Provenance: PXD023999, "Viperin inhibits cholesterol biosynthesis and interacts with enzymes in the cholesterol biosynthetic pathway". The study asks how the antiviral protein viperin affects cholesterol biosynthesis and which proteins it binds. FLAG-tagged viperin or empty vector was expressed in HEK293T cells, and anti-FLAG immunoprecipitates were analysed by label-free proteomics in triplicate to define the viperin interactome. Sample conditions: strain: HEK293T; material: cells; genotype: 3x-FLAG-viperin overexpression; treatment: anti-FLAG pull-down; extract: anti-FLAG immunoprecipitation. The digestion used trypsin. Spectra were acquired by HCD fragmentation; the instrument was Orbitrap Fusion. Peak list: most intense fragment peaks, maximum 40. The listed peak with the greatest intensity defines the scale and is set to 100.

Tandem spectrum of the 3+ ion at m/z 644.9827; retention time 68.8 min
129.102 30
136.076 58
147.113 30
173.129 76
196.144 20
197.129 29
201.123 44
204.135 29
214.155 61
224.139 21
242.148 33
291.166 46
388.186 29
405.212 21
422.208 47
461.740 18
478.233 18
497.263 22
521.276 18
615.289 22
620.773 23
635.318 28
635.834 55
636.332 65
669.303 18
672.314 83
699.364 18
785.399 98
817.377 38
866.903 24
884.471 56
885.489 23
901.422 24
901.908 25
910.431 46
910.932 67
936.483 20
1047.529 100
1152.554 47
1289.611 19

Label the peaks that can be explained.
147.11: y1, 204.14: y2, 291.17: y3, 422.21: y4, 521.28: y5, 635.32: y6, 936.48: y9, 1152.55: y11, 1289.61: y12, 817.38: y15 2+, 866.90: y16 2+, 910.43: y17 2+, 201.12: b2, 129.10: y1-H2O, 901.42: y17-H2O 2+, 901.91: y17-NH3 2+, 173.13: a2, 910.93: y17 2+ iso1

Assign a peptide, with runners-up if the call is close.
1) ISVTNEHSESTLNVMSGK [very strong]

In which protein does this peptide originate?
Phosphatidylinositol 4-kinase alpha (PI4KA, P42356), residues 538 to 555.